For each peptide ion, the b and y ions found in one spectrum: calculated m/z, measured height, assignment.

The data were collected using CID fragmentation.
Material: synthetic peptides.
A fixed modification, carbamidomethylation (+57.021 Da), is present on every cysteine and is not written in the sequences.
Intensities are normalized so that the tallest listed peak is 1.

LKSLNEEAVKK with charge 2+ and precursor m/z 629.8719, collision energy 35
242.186[0.13](b2) 275.208[0.04](y2) 329.218[0.06](b3) 343.198[0.02](b6 2+) 374.276[0.04](y3) 407.719[0.01](b7 2+) 409.224[0.02](y7 2+) 442.302[0.04](b4) 443.237[0.08](b8 2+) 445.313[0.07](y4)
465.766[0.04](y8 2+) 509.282[0.14](y9 2+) 556.345[0.20](b5) 573.330[0.35](y10 2+) 574.356[0.10](y5) 685.388[0.17](b6) 703.398[0.13](y6) 814.430[0.10](b7) 817.441[0.18](y7) 885.468[0.10](b8)
930.525[0.17](y8) 984.536[0.32](b9) 1017.557[1.00](y9) 1112.631[0.19](b10)

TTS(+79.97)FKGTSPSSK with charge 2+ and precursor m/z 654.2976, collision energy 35
203.103[0.03](b2) 234.145[0.02](y2) 321.177[0.01](y3) 351.647[0.01](b6 2+) 370.101[0.04](b3) 396.217[0.03](y8 2+) 402.170[0.08](b7 2+) 418.230[0.16](y4) 469.751[0.32](y9 2+) 505.262[0.33](y5)
517.169[0.02](b4) 537.729[0.16](b10 2+) 553.250[0.37](y10 2+) 581.245[0.05](b11 2+) 603.774[0.14](y11 2+) 645.264[1.00](b5) 663.331[0.30](y7) 702.286[0.02](b6) 791.426[0.14](y8) 803.333[0.10](b7)
890.366[0.06](b8) 938.494[0.46](y9) 1074.450[0.04](b10) 1105.493[0.03](y10) 1161.482[0.02](b11)

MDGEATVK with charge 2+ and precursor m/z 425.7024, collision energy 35
147.113[0.04](y1) 246.181[0.04](y2) 247.075[0.40](b2) 274.158[0.02](y5 2+) 302.669[0.02](y6 2+) 304.096[0.02](b3) 347.229[0.06](y3) 360.182[0.01](y7 2+) 418.266[0.13](y4) 433.139[0.02](b4)
504.176[0.01](b5) 547.309[0.04](y5) 604.330[1.00](y6) 605.224[0.22](b6) 704.292[0.04](b7) 719.357[0.86](y7)

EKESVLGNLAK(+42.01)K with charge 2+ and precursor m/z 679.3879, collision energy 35
258.145[0.08](b2) 317.218[0.11](y2) 387.187[0.11](b3) 388.255[0.12](y3) 429.222[0.02](b8 2+) 474.219[0.04](b4) 501.340[0.11](y4) 521.282[0.01](b10 2+) 573.288[0.09](b5) 606.335[0.03](b11 2+)
614.867[0.15](y11 2+) 615.382[0.19](y5) 672.404[0.91](y6) 686.372[0.03](b6) 743.393[0.04](b7) 785.488[1.00](y7) 857.436[0.03](b8) 884.556[0.16](y8) 970.520[0.05](b9) 971.588[0.43](y9)
1041.557[0.10](b10) 1100.631[0.48](y10) 1211.663[0.18](b11)

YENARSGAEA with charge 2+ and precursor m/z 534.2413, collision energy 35
219.098[0.04](y2) 290.135[0.02](y3) 293.113[0.29](b2) 388.188[0.04](y8 2+) 407.156[0.06](b3) 425.196[0.10](b8 2+) 434.188[0.10](y5) 478.193[0.03](b4) 489.717[1.00](b9 2+) 590.289[0.10](y6)
634.294[0.12](b5) 661.326[0.11](y7) 721.326[0.05](b6) 775.369[0.53](y8) 778.348[0.04](b7) 849.385[0.25](b8) 904.412[0.02](y9)